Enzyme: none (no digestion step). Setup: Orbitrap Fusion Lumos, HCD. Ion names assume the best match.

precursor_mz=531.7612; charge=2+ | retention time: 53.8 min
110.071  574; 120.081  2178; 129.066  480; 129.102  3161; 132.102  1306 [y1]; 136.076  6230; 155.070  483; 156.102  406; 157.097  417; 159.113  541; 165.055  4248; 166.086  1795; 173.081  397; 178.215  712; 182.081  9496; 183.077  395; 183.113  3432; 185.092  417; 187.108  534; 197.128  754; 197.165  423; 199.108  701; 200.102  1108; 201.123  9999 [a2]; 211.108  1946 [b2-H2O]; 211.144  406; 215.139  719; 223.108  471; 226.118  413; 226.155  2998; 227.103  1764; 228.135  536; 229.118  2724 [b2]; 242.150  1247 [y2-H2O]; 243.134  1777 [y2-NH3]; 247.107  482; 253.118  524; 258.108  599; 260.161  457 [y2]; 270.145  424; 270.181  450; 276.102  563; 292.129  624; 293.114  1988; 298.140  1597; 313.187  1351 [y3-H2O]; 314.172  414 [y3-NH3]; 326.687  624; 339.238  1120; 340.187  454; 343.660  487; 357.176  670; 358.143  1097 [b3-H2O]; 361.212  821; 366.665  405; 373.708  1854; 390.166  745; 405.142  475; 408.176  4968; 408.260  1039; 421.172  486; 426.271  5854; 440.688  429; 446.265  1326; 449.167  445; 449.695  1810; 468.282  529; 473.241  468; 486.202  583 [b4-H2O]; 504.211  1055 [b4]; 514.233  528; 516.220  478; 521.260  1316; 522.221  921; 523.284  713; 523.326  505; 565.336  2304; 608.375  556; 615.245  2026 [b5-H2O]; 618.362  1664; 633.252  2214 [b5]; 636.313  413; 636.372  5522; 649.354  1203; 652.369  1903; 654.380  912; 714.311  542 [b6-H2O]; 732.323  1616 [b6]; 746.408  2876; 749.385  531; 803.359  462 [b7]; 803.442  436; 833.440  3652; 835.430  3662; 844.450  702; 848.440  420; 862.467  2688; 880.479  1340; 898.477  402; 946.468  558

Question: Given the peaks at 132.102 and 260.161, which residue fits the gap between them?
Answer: The gap is 128.059, which matches glutamine (Q), residue mass 128.059.

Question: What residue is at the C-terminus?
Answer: L/I (leucine or isoleucine).

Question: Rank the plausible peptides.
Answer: EVM[+15.9949]QEVAQL
Probability correct: 0.99

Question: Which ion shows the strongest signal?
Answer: What appears at m/z 201.123 is a2, namely the first 2 residues (EV), charge 1+, minus CO.

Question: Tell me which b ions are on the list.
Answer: b2, b4, b5, b6 and b7.

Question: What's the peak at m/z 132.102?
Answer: What appears at m/z 132.102 is y1, namely the last residue (L), charge 1+.